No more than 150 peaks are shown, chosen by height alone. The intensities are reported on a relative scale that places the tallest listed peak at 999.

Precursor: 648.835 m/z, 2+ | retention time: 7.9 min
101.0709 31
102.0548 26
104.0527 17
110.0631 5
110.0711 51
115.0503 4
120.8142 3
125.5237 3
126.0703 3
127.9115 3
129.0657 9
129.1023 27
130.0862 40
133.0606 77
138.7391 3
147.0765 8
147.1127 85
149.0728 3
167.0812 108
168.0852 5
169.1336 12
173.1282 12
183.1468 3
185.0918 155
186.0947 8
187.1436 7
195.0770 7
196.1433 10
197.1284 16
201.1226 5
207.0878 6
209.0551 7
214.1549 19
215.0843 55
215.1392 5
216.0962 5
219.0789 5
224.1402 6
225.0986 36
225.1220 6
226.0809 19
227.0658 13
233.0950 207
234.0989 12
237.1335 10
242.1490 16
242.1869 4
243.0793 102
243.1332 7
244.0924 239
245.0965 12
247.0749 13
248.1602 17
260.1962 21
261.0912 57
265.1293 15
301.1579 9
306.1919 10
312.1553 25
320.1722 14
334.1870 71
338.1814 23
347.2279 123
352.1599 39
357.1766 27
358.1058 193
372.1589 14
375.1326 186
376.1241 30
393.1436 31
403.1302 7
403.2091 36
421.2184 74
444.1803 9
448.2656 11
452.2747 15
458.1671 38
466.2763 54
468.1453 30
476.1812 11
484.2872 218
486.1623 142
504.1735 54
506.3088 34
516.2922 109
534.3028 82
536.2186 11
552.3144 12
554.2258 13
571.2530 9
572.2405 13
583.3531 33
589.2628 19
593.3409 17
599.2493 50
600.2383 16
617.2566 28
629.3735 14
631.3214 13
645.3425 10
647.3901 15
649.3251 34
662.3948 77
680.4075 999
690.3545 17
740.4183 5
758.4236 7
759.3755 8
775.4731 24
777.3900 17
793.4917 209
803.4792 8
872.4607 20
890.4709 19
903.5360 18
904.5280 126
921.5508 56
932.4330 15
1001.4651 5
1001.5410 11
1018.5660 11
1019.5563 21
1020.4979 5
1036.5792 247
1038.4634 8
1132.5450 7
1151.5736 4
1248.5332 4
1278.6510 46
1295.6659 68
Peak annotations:
- 147.11: y1 +K
- 260.20: y2 +I
- 347.23: y3 +S
- 484.29: y4 +H
- 583.35: y5 +V
- 680.41: y6 +P
- 793.49: y7 +L
- 921.55: y8 +Q
- 1036.58: y9 +D
- 261.09: b2 +EM
- 504.17: b4 +DQ
- 617.26: b5 +L
- 129.10: y1-H2O
- 130.09: y1-NH3
- 242.19: y2-H2O
- 466.28: y4-H2O
- 662.39: y6-H2O
- 903.54: y8-H2O
- 904.53: y8-NH3
- 452.27: y8-H2O^2+
- 1018.57: y9-H2O
- 1019.56: y9-NH3
- 243.08: b2-H2O
- 358.11: b3-H2O
- 486.16: b4-H2O
- 599.25: b5-H2O
- 600.24: b5-NH3
- 932.43: b8-H2O
- 1132.55: b10-H2O
- 102.05: a1
- 233.10: a2
- 476.18: a4
- 589.26: a5
- 169.13: internal PV-CO
- 173.13: internal SI-CO
- 197.13: internal PV
- 201.12: internal SI
- 207.09: internal HS-H2O
- 214.15: internal QL-CO
- 216.10: internal DQ-CO
- 219.08: internal MD-CO
- 225.10: internal HS
- 237.13: internal VH
- 242.15: internal QL
- 244.09: internal DQ
- 247.07: internal MD
- 320.17: internal HSI-H2O
- 334.19: internal PVH
- 338.18: internal HSI
- 357.18: internal DQL
- 375.13: internal MDQ
- 421.22: internal PVHS
- 534.30: internal PVHSI
- 101.07: immonium Q
- 104.05: immonium M
- 110.07: immonium H
- 234.10: a2 isotope
- 245.10: internal DQ isotope
Best hit: EMDQLPVHSIK
P(correct): 99%
Modifications: none | Bonds covered: 9 of 10 | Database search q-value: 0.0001 | Stretches of unproven order: E1-M2

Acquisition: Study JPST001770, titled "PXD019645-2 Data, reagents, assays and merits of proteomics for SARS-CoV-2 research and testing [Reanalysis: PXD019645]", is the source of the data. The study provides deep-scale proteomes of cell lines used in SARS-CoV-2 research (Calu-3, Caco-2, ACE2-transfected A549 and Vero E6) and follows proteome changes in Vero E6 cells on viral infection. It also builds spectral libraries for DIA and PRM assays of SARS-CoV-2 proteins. The peptides come from proteins digested with trypsin. The spectra were recorded on Orbitrap Fusion Lumos.